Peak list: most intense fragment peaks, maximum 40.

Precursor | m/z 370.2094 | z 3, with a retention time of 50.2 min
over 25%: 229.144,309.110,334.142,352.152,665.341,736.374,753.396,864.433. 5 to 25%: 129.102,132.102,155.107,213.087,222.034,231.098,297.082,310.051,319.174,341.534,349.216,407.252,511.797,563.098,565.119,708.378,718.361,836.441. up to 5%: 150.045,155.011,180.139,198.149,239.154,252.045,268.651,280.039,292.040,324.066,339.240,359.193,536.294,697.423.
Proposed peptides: {"RLHEEAQLL": "99%"}
Molecular formula: C48H81N15O15
Theoretical neutral mass: 1107.6037 Da
Precursor error: +2.4 ppm
Matched intensity: 35%
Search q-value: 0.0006
Organism: Homo sapiens
Residues whose order the peaks leave open: R1-H3
Fragment matches: 736.374 [b6], 665.341 [b5], 864.433 [b7], 836.441 [a7], 407.252 [b3], 708.378 [a6], 132.102 [y1], 718.361 [b6-H2O], 268.651 [b4++], 536.294 [b4]

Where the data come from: The sample comes from Homo sapiens. The sample: material: primary tumor tissue (colon); clinical group: gastrointestinal stromal tumor; extract: HLA class I peptides (W6/32 immunoprecipitation). Prep note: protease digestion skipped. Acquisition instrument: Orbitrap Ascend.